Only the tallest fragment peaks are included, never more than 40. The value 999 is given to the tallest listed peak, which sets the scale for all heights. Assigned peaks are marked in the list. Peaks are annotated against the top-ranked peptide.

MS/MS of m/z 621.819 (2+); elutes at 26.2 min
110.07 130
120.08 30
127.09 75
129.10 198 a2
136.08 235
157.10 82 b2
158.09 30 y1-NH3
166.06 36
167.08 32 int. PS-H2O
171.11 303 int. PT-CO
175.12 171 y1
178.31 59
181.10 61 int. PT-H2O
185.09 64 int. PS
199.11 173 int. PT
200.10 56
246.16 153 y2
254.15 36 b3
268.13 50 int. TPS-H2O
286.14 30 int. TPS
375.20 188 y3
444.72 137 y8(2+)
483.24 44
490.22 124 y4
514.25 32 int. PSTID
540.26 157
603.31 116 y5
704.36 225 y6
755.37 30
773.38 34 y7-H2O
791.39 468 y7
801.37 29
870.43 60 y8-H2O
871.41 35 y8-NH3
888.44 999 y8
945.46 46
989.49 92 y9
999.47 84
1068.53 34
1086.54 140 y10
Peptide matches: {"GVPTPSTIDEAR": "99%"}
Explained intensity: 79% | Bonds covered: 10 of 11 | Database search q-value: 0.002 | Protein: Plasminogen receptor (KT) (O3P69_001704, A0AAW0UYX0) | Location: 125-136 | Organism: Scylla paramamosain | Termini: one end was not made by the enzyme | Stretches of unproven order: G1-V2

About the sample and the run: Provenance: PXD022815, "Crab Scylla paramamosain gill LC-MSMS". Biological source: Scylla paramamosain. Gill proteins extracted with 8 M urea and sonication, cleaned up, separated by SDS-PAGE in five fractions, in-gel trypsin digestion, fractions pooled; C18 nanoLC with 194 min gradient on Orbitrap Fusion Lumos, DDA HCD; MaxQuant LFQ. The protein sample was treated with trypsin for digestion. These are HCD spectra acquired on Orbitrap Fusion Lumos.